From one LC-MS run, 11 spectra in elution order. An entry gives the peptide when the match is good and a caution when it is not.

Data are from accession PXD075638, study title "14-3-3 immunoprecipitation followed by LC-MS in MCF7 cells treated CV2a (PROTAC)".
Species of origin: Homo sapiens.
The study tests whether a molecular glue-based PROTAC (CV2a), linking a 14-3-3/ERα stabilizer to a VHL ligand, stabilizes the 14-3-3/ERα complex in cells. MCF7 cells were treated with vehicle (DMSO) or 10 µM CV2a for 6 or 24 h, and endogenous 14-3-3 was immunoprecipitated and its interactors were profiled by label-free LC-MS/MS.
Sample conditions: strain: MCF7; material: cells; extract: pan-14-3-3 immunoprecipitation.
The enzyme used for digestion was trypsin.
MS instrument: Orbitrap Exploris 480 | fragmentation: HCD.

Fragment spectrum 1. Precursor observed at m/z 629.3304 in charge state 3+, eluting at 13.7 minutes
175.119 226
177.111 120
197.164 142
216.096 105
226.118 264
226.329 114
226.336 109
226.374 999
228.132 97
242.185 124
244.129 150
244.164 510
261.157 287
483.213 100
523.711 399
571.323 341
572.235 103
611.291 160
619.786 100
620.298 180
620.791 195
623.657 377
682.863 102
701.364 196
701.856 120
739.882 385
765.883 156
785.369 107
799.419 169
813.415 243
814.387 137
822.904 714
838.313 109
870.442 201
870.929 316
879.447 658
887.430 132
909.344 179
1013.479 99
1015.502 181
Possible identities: no confident match

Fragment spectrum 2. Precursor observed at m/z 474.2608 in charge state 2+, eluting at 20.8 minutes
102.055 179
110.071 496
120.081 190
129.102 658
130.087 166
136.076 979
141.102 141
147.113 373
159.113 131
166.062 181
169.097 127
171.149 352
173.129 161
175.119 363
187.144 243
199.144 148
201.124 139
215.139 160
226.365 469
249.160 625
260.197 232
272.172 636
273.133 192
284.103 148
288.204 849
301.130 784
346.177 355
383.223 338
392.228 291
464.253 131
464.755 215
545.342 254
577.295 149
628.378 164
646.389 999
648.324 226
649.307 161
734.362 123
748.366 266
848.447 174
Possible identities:
1) YHTLSLGR picked at isotope +1	98%
Annotated peaks: imm. H at 110.071; imm. Y at 136.076; y1 at 175.119; a2 at 273.133; b2 at 301.130; y7-H2O++ at 383.223; y7++ at 392.228; precursor-H2O++ at 464.755; y5 at 545.342; y6-H2O at 628.378; y6 at 646.389

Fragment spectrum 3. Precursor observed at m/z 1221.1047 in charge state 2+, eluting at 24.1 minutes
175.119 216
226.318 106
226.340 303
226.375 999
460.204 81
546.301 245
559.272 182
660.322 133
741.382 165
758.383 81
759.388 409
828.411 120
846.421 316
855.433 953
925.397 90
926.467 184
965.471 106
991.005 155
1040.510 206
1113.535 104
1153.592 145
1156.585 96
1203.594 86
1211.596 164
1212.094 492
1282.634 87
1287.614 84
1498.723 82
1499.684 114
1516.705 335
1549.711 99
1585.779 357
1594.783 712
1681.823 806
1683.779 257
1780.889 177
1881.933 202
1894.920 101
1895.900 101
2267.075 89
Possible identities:
1) SKEDVTVSPSQEINAPPDENKR picked at isotope +1	99%
Annotated peaks: y1 at 175.119; b4 at 460.204; y4 at 546.301; b5 at 559.272; b6 at 660.322; b7-H2O at 741.382; y6 at 758.383; b7 at 759.388; b8-H2O at 828.411; b8 at 846.421; y7 at 855.433; y8 at 926.467; y18++ at 991.005; y9 at 1040.510; y10 at 1153.592; precursor-H2O++ at 1211.596; precursor-NH3++ at 1212.094; y11 at 1282.634; b12 at 1287.614; b15 at 1585.779; y14 at 1594.783; y15 at 1681.823; y16 at 1780.889; y17 at 1881.933; b18 at 1894.920

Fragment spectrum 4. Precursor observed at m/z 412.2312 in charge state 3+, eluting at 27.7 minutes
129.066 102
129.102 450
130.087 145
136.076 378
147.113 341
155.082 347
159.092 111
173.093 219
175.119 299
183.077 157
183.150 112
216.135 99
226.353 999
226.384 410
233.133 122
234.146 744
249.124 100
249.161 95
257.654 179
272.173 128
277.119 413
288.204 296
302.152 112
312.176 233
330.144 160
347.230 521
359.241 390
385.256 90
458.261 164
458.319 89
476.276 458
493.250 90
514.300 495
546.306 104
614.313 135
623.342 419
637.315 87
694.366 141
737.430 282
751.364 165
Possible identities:
1) QHNIQVPEIR picked at isotope +1	50%
Annotated peaks: y1 at 175.119; y4++ at 257.654; y2 at 288.204; b5-H2O++ at 302.152; b4 at 493.250; y4 at 514.300

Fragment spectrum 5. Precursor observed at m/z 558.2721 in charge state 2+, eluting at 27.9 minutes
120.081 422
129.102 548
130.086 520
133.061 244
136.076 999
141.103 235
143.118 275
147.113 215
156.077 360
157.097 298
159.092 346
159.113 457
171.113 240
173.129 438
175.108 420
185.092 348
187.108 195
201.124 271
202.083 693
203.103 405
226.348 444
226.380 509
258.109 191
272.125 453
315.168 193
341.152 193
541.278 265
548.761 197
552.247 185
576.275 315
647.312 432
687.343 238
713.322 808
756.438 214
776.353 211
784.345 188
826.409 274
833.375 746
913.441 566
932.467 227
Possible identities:
1) TTSLGDSLNAH	99%
Annotated peaks: y1 at 156.077; a2 at 175.108; b2-H2O at 185.092; b2 at 203.103; b3-H2O at 272.125; internal SLN at 315.168; y3 at 341.152; y5 at 541.278; y7 at 713.322; y8 at 826.409; y9 at 913.441

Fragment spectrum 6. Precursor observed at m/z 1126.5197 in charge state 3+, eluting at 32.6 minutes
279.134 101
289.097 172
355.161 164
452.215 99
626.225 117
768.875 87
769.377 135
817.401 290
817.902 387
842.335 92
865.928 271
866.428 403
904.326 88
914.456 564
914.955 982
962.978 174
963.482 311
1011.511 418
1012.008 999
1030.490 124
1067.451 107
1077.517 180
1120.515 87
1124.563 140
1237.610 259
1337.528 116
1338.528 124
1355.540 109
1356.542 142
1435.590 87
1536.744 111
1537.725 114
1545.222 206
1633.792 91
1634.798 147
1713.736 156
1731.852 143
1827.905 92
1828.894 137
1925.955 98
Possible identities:
1) QC(+57.02)PQEC(+57.02)TPEPQPPPPPPPHQPLGSGESSSTR picked at isotope +1	40%
2) QC(+57.02)PQEC(+57.02)TPEPQ(+0.98)PPPPPPPHQPLGSGESSSTR	30%
3) QC(+57.02)PQEC(+57.02)TPEPQPPPPPPPHQ(+0.98)PLGSGESSSTR	5%
Annotated peaks (first sequence): b2 at 289.097; internal PQE at 355.161; internal PEPQ at 452.215; b5-NH3 at 626.225; y15++ at 768.875; y15++ isotope at 769.377; y16++ at 817.401; y16++ isotope at 817.902; y17++ at 865.928; y17++ isotope at 866.428; b7 at 904.326; y18++ at 914.456; y18++ isotope at 914.955; y19++ at 962.978; y19++ isotope at 963.482; y20++ at 1011.511; y20++ isotope at 1012.008; y11 at 1077.517; precursor-NH3+++ at 1120.515; b11-H2O at 1337.528; b11-H2O isotope at 1338.528; b11 at 1355.540; b11 isotope at 1356.542; y15 at 1536.744; y16 at 1633.792; y16 isotope at 1634.798; y18 at 1827.905; y18 isotope at 1828.894

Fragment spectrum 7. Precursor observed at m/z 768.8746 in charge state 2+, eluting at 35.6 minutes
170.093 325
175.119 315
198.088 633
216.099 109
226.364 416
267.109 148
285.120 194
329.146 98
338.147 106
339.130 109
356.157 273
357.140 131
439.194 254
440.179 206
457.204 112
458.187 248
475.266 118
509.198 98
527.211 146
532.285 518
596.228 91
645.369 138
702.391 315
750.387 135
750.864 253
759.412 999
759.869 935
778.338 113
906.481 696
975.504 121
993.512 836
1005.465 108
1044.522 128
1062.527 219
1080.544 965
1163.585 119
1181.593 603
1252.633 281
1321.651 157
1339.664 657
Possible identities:
1) QSS(-18.01)ATSSFGGLGGGSVR	80%
2) QS(-18.01)SATSSFGGLGGGSVR	10%
The peaks do not settle the modification site.
Annotated peaks (first sequence): y1 at 175.119; b2-H2O at 198.088; b2 at 216.099; b3-H2O at 267.109; b3 at 285.120; internal SS(-18.01)AT at 329.146; b4-H2O at 338.147; b4-NH3 at 339.130; b4 at 356.157; b5-H2O at 439.194; b5-NH3 at 440.179; b5 at 457.204; y5 at 475.266; b6-NH3 at 527.211; y6 at 532.285; y7 at 645.369; y8 at 702.391; y9 at 759.412; precursor-H2O++ at 759.869; b8 at 778.338; y10 at 906.481; y11-H2O at 975.504; y11 at 993.512; b11 at 1005.465; y12-H2O at 1062.527; y12 at 1080.544; y13-H2O at 1163.585; y13 at 1181.593; y14 at 1252.633; y15 at 1321.651

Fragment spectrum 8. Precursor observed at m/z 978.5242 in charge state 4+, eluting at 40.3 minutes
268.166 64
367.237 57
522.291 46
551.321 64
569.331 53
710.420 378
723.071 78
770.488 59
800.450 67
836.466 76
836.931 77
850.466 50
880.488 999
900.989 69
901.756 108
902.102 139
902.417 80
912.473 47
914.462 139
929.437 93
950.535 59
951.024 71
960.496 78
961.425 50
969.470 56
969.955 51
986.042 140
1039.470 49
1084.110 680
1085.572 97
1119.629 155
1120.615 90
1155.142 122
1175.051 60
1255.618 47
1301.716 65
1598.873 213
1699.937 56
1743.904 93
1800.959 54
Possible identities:
1) TKPLASVTNANTSSTQAAPVAVTTPTVSSGQATPTSPIKK picked at isotope +1	85%
Annotated peaks: internal APV at 268.166; internal PVAV at 367.237; internal PLASVT at 569.331; y22+++ at 723.071; y7 at 770.488; b17++ at 836.931; y17++ at 850.466; y18++ at 900.989; b19-NH3++ at 912.473; y19++ at 950.535; y20++ at 986.042; y22++ at 1084.110; y23++ at 1119.629; y24++ at 1155.142; y13 at 1301.716; y16 at 1598.873; y17 at 1699.937; b18 at 1743.904; y18 at 1800.959

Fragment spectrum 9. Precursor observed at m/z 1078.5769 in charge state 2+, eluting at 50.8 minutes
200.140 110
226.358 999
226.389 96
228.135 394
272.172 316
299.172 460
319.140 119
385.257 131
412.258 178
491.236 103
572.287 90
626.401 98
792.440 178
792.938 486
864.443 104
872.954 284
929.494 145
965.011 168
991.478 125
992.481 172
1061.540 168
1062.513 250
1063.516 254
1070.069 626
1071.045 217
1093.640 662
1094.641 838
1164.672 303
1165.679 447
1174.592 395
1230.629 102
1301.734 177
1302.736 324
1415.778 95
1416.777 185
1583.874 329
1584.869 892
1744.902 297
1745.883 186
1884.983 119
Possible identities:
1) NLALC(+57.02)PAN(+0.98)HAPLQEAAVIPR	70%
2) NLALC(+57.02)PANHAPLQ(+0.98)EAAVIPR	15%
The peaks do not settle the modification site.
Annotated peaks (first sequence): a2 at 200.140; b2 at 228.135; y2 at 272.172; b3 at 299.172; y3 at 385.257; b4 at 412.258; b5 at 572.287; y6 at 626.401; y15++ at 792.938; y16-NH3++ at 864.443; y16++ at 872.954; y17++ at 929.494; y18++ at 965.011; b9 at 992.481; b10 at 1063.516; precursor-NH3++ at 1070.069; y10 at 1093.640; y10 isotope at 1094.641; y11 at 1164.672; y12 at 1301.734; y13 at 1416.777; y15 at 1584.869; y16 at 1744.902; b18 at 1884.983

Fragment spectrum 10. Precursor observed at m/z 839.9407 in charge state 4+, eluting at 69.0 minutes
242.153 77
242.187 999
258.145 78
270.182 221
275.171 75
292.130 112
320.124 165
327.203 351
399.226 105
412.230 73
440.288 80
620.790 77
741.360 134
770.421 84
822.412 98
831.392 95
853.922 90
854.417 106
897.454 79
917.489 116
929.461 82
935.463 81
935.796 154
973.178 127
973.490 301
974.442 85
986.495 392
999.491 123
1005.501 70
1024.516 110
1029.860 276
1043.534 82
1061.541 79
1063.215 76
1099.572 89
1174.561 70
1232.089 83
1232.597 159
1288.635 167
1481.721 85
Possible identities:
1) (+57.02)-LVGILDILDEENRLPQPSDQHFTSAVHQK	35%
Annotated peaks: a2 at 242.187; y2-NH3 at 258.145; b2 at 270.182; y2 at 275.171; b3 at 327.203; internal GILD at 399.226; y3 at 412.230; b4 at 440.288; y13++ at 741.360; y7 at 770.421; y15++ at 853.922; y15++ isotope at 854.417; y8 at 917.489; y24+++ at 935.463; y24+++ isotope at 935.796; y27+++ at 1029.860; y20++ at 1174.561; y21++ at 1232.089; y21++ isotope at 1232.597; y22++ at 1288.635; y13 at 1481.721

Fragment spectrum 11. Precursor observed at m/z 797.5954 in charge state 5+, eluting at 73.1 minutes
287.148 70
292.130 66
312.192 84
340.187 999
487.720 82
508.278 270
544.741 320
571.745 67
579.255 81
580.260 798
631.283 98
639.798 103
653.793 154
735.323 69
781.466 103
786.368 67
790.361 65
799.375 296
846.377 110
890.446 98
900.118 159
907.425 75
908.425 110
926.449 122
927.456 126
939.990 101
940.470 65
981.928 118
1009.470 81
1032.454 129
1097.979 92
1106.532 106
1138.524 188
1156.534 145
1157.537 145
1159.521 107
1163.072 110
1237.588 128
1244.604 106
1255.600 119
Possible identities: unknown